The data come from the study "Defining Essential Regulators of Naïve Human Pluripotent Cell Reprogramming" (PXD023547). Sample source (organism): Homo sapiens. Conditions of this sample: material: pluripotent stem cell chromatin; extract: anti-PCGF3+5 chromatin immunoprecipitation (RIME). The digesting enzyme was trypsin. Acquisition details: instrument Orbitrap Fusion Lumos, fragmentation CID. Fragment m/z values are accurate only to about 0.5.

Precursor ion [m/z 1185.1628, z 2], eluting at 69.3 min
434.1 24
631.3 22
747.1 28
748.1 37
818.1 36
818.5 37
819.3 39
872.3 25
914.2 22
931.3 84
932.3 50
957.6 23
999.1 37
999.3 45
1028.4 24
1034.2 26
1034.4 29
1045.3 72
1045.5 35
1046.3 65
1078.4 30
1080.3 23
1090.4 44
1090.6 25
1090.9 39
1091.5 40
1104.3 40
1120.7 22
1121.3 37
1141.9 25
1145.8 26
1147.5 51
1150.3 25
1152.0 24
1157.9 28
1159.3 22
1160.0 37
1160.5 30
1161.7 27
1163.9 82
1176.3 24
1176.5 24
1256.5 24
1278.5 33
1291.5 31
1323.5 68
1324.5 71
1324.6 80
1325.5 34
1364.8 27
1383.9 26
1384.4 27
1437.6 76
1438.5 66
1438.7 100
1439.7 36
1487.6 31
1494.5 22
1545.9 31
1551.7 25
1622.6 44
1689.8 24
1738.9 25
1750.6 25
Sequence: [+304.2071]-EANQAINPK[+114.0429]LLQLVEDR, probability 0.75
Precursor neutral mass: 2368.311 Da
Peak identities: 434.1 b1+, 631.3 y5+, 747.1 b4+, 818.5 b5+, 872.3 y7+, 914.2 b6-NH3+, 931.3 b6+, 932.3 b6+ M+1, 1028.4 b7-NH3+, 1045.3 b7+, 1176.3 parent-H2O++, 1324.6 y10+, 1325.5 y10+ M+1, 1384.4 b9+, 1438.7 y11+, 1439.7 y11+ M+1, 1551.7 y12+, 1622.6 y13+, 1738.9 b12+, 1750.6 y14+